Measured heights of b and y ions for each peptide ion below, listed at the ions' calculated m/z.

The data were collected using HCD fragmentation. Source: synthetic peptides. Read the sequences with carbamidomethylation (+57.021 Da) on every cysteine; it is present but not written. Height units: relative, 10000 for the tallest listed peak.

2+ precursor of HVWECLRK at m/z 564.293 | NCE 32
147.113 <415> [y1+]
237.135 <6025> [b2+]
303.214 <144> [y2+]
416.298 <125> [y3+]
423.214 <276> [b3+]
446.229 <233> [y6++]
491.240 <340> [b7++]
495.763 <498> [y7++]
552.257 <111> [b4+]
576.329 <655> [y4+]
705.371 <1230> [y5+]
891.451 <10000> [y6+]
990.519 <2585> [y7+]

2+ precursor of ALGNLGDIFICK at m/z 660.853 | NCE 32
147.113 <2766> [y1+]
185.128 <5278> [b2+]
242.150 <1294> [b3+]
307.143 <6992> [y2+]
356.193 <1406> [b4+]
420.228 <2766> [y3+]
469.277 <1154> [b5+]
567.296 <3474> [y4+]
680.380 <2791> [y5+]
795.407 <1318> [y6+]
852.428 <10000> [y7+]
965.512 <3296> [y8+]
1079.555 <1075> [y9+]
1136.577 <6572> [y10+]

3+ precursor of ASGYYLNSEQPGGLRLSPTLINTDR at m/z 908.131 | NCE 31
159.076 <546> [b2+]
175.119 <3022> [y1+]
216.098 <501> [b3+]
379.161 <1226> [b4+]
391.194 <417> [y3+]
542.225 <677> [b5+]
618.321 <419> [y5+]
655.309 <847> [b6+]
805.455 <6299> [y15++]
869.484 <3147> [y16++]
929.505 <684> [y8+]
934.005 <2292> [y17++]
977.521 <5474> [y18++]
1034.543 <10000> [y19++]
1091.085 <8052> [y20++]
1172.616 <6191> [y21++]
1282.659 <460> [y23++]